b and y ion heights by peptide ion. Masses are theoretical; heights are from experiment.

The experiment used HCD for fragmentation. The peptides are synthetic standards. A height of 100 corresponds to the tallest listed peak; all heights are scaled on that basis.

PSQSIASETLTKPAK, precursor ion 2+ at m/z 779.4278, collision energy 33
147.113, 12 (y1)
185.092, 13 (b2)
218.150, 6 (y2)
313.151, 38 (b3)
315.203, 77 (y3)
400.183, 42 (b4)
443.298, 19 (y4)
487.779, 2 (y9 2+)
513.267, 13 (b5)
523.298, 2 (y10 2+)
544.345, 14 (y5)
579.840, 2 (y11 2+)
584.304, 12 (b6)
623.356, 4 (y12 2+)
657.429, 7 (y6)
670.856, 2 (b13 2+)
671.336, 4 (b7)
687.385, 20 (y13 2+)
706.375, 1 (b14 2+)
730.901, 26 (y14 2+)
758.477, 17 (y7)
800.378, 5 (b8)
887.520, 15 (y8)
901.426, 4 (b9)
974.552, 50 (y9)
1014.510, 3 (b10)
1045.589, 100 (y10)
1115.558, 4 (b11)
1158.673, 23 (y11)
1243.653, 10 (b12)
1245.705, 42 (y12)
1373.763, 6 (y13)
1460.796, 10 (y14)

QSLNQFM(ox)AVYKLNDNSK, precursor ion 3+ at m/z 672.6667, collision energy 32
147.113, 32 (y1)
216.098, 16 (b2)
234.145, 21 (y2)
348.188, 46 (y3)
443.225, 11 (b4)
463.215, 17 (y4)
491.254, 17 (y8 2+)
540.788, 13 (y9 2+)
577.258, 47 (y5)
649.824, 18 (y11 2+)
690.342, 80 (y6)
723.358, 63 (y12 2+)
787.388, 33 (y13 2+)
818.437, 47 (y7)
844.409, 39 (y14 2+)
981.500, 100 (y8)
1080.568, 35 (y9)
1151.605, 17 (y10)

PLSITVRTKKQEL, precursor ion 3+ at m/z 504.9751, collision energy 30
132.102, 7 (y1)
211.144, 15 (b2)
298.176, 2 (b3)
389.203, 2 (y3)
517.298, 2 (y4)
551.833, 6 (y9 2+)
608.375, 7 (y10 2+)
626.890, 2 (b11 2+)
651.891, 100 (y11 2+)
691.412, 1 (b12 2+)
708.433, 49 (y12 2+)
1102.658, 1 (y9)